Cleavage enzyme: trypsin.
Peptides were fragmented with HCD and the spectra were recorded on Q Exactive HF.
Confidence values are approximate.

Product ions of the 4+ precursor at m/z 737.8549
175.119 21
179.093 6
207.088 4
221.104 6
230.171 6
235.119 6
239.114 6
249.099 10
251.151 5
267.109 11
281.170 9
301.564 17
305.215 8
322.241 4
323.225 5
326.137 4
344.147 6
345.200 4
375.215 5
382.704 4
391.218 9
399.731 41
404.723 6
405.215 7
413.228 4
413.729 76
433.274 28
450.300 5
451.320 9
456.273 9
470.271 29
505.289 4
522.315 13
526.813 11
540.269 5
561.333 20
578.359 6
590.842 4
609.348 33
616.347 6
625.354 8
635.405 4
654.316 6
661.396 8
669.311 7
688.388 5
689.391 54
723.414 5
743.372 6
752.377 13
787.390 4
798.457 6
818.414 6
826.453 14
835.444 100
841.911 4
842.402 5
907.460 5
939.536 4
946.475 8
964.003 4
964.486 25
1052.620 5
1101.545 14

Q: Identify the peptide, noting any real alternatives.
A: [+304.2071]-QQQHLLQS[+79.9663]PVS[+79.9663]HHEPESPHLR - very strong, 99%

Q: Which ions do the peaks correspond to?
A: 175.119 [y1], 235.119 [int. PH], 239.114 [int. HE-CO], 249.099 [int. HE-H2O], 251.151 [int. HL], 267.109 [int. HE], 305.215 [whole tag], 404.723 [b4-H2O^2+], 405.215 [b4-NH3^2+], 413.729 [b4^2+], 433.274 [b1], 470.271 [b5^2+], 505.289 [y4-NH3], 522.315 [y4], 526.813 [b6^2+], 561.333 [b2], 590.842 [b7^2+], 609.348 [y5], 625.354 [b8-H3PO4^2+], 654.316 [y11-H3PO4^2+], 661.396 [a3], 689.391 [b3], 723.414 [b10-H3PO4^2+], 752.377 [y13-H3PO4^2+], 798.457 [a4], 818.414 [y7-NH3], 826.453 [b4], 835.444 [y7], 939.536 [b5], 946.475 [y8-H2O], 964.486 [y8], 1052.620 [b6], 1101.545 [y9]

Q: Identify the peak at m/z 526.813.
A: The ion b6^2+ gives the peak at m/z 526.813; it corresponds to the first 6 residues (QQQHLL), charge 2+.

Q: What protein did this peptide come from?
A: Brefeldin A-inhibited guanine nucleotide-exchange protein 1 (Arfgef1, G3X9K3), residues 227 to 247.